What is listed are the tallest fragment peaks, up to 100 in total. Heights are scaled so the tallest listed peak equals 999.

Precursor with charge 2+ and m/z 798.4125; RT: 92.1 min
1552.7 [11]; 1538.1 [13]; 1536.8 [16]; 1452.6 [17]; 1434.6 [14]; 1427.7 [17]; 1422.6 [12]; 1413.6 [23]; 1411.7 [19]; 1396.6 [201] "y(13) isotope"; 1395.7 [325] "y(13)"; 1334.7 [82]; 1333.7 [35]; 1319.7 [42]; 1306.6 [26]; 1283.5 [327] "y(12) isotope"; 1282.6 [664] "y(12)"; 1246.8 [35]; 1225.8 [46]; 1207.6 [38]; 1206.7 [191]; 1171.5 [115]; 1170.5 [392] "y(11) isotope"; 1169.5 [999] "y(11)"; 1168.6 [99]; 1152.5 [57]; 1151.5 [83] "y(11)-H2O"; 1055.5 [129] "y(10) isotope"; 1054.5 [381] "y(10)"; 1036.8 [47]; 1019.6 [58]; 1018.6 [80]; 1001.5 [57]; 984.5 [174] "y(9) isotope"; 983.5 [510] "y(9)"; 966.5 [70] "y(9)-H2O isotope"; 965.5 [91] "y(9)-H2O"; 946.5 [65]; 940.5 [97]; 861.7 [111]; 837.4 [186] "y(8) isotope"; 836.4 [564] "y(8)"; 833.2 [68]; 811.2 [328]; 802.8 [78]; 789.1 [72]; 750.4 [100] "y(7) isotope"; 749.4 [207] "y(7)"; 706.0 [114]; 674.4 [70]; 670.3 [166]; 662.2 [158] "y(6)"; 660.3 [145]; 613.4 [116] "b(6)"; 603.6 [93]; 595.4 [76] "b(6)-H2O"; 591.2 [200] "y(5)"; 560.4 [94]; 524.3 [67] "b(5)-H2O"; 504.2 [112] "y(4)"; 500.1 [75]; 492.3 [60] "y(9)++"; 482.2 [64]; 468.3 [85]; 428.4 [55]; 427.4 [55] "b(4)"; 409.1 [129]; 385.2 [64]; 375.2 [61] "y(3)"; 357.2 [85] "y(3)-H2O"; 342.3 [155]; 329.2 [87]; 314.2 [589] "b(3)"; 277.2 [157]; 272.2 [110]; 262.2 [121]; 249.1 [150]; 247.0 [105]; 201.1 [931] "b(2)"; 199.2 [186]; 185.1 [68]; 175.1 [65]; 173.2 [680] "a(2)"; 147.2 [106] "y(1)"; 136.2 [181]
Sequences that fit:
- TVILDAFSSASEEVK, 0.99
Formula: C70H114N16O26; Mass error: +0.9 ppm; Backbone bonds with an ion: 12 of 14; Observed mass: 1594.810 Da; Residues whose order the peaks leave open: T1-V2, E13-V14

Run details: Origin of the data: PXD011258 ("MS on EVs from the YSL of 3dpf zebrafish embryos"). Source organism: Danio rerio. Sample conditions: material: extracellular vesicles. Protein digestion was performed with trypsin. How were the spectra acquired? On LTQ Orbitrap, using HCD. Fragment m/z values are accurate only to about 0.5.